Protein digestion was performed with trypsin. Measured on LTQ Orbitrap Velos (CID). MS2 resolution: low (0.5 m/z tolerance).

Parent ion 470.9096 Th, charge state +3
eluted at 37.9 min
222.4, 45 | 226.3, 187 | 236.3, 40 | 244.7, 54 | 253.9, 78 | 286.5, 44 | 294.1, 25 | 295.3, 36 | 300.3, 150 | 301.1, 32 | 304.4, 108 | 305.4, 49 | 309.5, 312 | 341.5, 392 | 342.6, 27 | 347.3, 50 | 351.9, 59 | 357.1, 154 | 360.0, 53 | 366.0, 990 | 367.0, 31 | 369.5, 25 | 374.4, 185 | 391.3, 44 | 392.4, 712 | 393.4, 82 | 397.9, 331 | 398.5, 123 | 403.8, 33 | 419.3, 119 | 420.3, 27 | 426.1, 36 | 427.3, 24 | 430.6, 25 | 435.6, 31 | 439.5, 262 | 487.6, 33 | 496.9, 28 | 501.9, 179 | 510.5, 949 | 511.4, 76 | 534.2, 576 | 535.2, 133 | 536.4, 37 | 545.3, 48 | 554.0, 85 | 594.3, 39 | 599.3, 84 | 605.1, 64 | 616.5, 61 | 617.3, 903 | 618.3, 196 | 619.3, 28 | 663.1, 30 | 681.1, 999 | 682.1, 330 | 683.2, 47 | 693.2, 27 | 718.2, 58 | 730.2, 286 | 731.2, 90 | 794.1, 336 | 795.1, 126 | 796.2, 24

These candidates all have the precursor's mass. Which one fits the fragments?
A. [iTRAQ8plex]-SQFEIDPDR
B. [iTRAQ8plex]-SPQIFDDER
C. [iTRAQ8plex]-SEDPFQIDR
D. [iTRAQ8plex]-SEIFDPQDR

Best fit: B
Counting the matched b and y ions gives 4 for A, 11 for B, 2 for C and 2 for D.

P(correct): 99%
Matched peaks: 341.5 y5 2+, 366.0 b4 2+, 392.4 b1, 393.4 b1 isotope, 397.9 y6 2+, 419.3 y3, 420.3 y3 isotope, 439.5 b5 2+, 510.5 y8 2+, 534.2 y4, 535.2 y4 isotope, 599.3 b3-H2O, 617.3 b3, 618.3 b3 isotope, 681.1 y5, 682.1 y5 isotope, 730.2 b4, 731.2 b4 isotope, 794.1 y6, 795.1 y6 isotope